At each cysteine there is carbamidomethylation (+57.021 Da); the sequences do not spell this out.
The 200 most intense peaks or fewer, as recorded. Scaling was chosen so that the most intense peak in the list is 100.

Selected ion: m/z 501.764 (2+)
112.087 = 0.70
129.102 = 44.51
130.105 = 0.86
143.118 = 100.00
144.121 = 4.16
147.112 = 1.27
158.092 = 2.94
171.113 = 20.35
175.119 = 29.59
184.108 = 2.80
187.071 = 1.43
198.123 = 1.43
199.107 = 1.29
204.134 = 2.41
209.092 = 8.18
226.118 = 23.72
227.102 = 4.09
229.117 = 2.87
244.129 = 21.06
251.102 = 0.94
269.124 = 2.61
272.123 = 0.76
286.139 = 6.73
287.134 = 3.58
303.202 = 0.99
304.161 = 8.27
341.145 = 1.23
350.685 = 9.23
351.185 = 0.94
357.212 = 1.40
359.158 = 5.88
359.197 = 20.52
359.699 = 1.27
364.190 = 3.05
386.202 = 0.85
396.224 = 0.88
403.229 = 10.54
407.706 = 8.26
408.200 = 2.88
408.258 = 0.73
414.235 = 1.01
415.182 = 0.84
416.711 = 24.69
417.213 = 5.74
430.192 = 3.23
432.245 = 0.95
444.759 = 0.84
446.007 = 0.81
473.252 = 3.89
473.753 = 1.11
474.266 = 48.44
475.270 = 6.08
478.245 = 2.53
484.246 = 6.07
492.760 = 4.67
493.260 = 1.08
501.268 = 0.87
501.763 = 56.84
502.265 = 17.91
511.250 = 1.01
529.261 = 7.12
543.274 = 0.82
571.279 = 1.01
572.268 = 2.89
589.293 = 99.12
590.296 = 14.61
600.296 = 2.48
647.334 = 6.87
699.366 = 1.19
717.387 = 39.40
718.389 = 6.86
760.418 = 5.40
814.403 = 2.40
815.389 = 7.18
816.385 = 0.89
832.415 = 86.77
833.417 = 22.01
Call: GIDKDAVER (almost certain, 99%)
Modifications: none | Chemical formula: C41H71N13O16 | Precursor neutral mass: 1001.513 Da | Order not fixed by the main ion series: none
Peak annotations: 143.118 is a_2 | 589.293 is y_5 | 832.415 is y_7 | 501.763 is p++ | 474.266 is y_4 | 717.387 is y_6 | 175.119 is y_1 | 416.711 is y_7++ | 833.417 is y_7 13C | 244.129 is int DK | 359.197 is y_6++ | 171.113 is b_2 | 502.265 is p++ 13C | 590.296 is y_5 13C | 403.229 is y_3 | 350.685 is y_6-NH3++ | 304.161 is y_2 | 407.706 is y_7-H2O++ | 815.389 is y_7-NH3 | 529.261 is b_5 | 718.389 is y_6 13C | 286.139 is b_3 | 475.270 is y_4 13C | 359.158 is int DKD | 417.213 is y_7++ 13C | 492.760 is p-H2O++ | 144.121 is a_2 13C | 473.252 is y_8++ | 287.134 is y_2-NH3 | 430.192 is int DKDA | 158.092 is y_1-NH3 | 572.268 is y_5-NH3 | 408.200 is y_7-NH3++ | 229.117 is int ID | 600.296 is b_6 | 814.403 is y_7-H2O | 187.071 is int DA | 357.212 is int IDK | 199.107 is b_4-NH3++ | 359.699 is y_6++ 13C | 699.366 is b_7 | 473.753 is y_8++ 13C | 493.260 is p-H2O++ 13C | 571.279 is y_5-H2O | 414.235 is b_4 | 511.250 is b_5-H2O | 351.185 is y_6-NH3++ 13C | 396.224 is b_4-H2O | 501.268 is a_5 | 386.202 is y_3-NH3 | 415.182 is int DAVE | 112.087 is R-NH3 immonium

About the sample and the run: Conditions of this sample: organism: microbial mat metagenome (Epsilon- and Gammaproteobacteria); material: filamentous microbial biofilm; setting: shallow-water marine gas vent, about 3 m depth; extract: total protein, Laemmli buffer and urea, in-gel trypsin digest; method: label-free nanoLC-MS/MS, C18, Q Exactive HF, data-dependent acquisition. Cleavage enzyme: trypsin.